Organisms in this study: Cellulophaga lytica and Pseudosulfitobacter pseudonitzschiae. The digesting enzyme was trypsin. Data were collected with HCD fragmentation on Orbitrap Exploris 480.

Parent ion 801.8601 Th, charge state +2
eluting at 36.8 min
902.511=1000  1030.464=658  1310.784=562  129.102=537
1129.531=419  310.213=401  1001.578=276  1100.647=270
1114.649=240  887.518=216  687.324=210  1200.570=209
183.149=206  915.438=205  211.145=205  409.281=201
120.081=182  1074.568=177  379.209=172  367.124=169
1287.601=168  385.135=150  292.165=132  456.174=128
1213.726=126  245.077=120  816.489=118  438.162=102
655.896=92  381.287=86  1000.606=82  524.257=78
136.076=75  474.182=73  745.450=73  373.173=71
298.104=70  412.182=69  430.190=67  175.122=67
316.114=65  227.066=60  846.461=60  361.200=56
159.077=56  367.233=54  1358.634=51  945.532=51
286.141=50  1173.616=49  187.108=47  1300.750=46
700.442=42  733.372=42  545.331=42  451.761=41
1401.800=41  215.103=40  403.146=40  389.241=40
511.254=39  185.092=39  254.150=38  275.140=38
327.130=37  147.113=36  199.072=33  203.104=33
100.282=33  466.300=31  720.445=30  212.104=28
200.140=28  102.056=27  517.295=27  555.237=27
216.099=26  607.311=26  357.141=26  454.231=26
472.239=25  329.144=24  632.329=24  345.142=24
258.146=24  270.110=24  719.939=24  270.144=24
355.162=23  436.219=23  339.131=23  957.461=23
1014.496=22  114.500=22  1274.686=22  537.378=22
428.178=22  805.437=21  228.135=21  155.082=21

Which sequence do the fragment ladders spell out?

In neutral form, the 2+ precursor at m/z 801.8601 has a mass of 1601.706 Da.

y-ion ladder, read starting at the C-terminus, from H2O plus a proton (19.018):
y1 175.122: +156.104 = R
y2 361.200: +186.078 = W
y3 524.257: +163.057 = Y
y4 687.324: +163.067 = Y
y6 915.438: +228.114 = possibly D + L/I, or E + V (order not shown)
y7 1030.464: +115.026 = D
y8 1129.531: +99.067 = V
y9 1200.570: +71.039 = A
y10 1287.601: +87.031 = S
y11 1358.634: +71.033 = A
Difference between MH+ and the last y ion: 244.08 = possibly D + E, or M(+15.99) + P (order not shown)

From the N-terminus, the b series, with one proton (1.007) as its origin:
b2 245.077: +244.070 = possibly D + E, or M(+15.99) + P (order not shown)
b3 316.114: +71.037 = A
b4 403.146: +87.032 = S
b5 474.182: +71.036 = A

Result: [244.070]ASAVD[228.114]YYWR, incomplete where a mass is shown.

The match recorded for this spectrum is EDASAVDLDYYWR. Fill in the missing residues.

ED weighs 244.070, for the gap of 244.070.
LD weighs 228.111, for the gap of 228.114.
The peptide's calculated mass is 1601.700 Da.

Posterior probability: 99%
Labelled peaks:
  102.056 a1+
  136.076 imm(Y)
  175.122 y1+
  227.066 b2-H2O+
  245.077 b2+
  258.146 int SAV
  286.141 int AVD
  298.104 b3-H2O+
  316.114 b3+
  345.142 int DASA
  361.200 y2+
  373.173 int SAVD
  385.135 b4-H2O+
  403.146 b4+
  456.174 b5-H2O+
  474.182 b5+
  524.257 y3+
  555.237 b6-H2O+
  687.324 y4+
  915.438 y6+
  1030.464 y7+
  1129.531 y8+
  1200.570 y9+
  1287.601 y10+
  1358.634 y11+